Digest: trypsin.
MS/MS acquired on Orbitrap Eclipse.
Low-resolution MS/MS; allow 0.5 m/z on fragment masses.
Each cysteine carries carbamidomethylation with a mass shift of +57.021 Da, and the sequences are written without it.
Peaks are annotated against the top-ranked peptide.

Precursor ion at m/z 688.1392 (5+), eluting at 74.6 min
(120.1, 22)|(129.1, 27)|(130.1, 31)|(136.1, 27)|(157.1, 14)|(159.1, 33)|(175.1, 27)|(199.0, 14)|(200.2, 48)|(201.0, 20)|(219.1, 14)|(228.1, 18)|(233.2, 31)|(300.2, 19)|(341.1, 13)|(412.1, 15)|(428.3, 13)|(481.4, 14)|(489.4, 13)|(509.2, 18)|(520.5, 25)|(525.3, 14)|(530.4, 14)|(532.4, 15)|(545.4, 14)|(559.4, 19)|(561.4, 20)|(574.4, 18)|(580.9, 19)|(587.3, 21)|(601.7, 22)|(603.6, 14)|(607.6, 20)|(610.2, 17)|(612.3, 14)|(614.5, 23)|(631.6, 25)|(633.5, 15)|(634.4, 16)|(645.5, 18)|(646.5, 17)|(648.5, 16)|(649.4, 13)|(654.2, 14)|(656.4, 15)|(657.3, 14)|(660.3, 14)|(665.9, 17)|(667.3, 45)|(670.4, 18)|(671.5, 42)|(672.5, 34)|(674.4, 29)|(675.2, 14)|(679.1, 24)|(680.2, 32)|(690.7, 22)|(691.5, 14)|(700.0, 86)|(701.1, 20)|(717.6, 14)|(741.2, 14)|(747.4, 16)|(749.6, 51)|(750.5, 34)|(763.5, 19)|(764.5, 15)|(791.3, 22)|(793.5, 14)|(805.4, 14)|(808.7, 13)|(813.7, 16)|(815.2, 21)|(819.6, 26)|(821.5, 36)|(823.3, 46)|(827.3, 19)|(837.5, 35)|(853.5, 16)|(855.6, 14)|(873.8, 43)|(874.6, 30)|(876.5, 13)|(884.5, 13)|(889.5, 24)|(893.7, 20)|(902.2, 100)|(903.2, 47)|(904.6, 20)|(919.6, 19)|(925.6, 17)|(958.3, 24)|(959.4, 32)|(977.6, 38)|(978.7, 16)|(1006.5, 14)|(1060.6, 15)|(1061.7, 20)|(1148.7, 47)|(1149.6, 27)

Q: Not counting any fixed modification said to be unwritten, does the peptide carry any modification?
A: Yes, modified as follows: oxidation on M15.

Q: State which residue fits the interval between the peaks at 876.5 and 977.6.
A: Delta = 101.1; match: threonine (T) (residue mass 101.0).

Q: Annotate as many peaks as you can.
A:
175.1 → y1
559.4 → y4
747.4 → y6
919.6 → y8
1006.5 → y9
1060.6 → y19++
157.1 → b2
648.5 → b7
876.5 → b9
977.6 → b10
489.4 → b10++
129.1 → a2
228.1 → a3
902.2 → b18++ or y16++
136.1 → imm Y
159.1 → imm W
978.7 → b10 13C

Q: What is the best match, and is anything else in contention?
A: GVVALAHDITPGWGM(ox)LPAEAQHYSATTSQQQR
Posterior probability: 99%

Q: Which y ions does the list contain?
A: y1, y4, y6, y8, y9 and y19.

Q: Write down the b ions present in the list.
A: b2, b7, b9 and b10.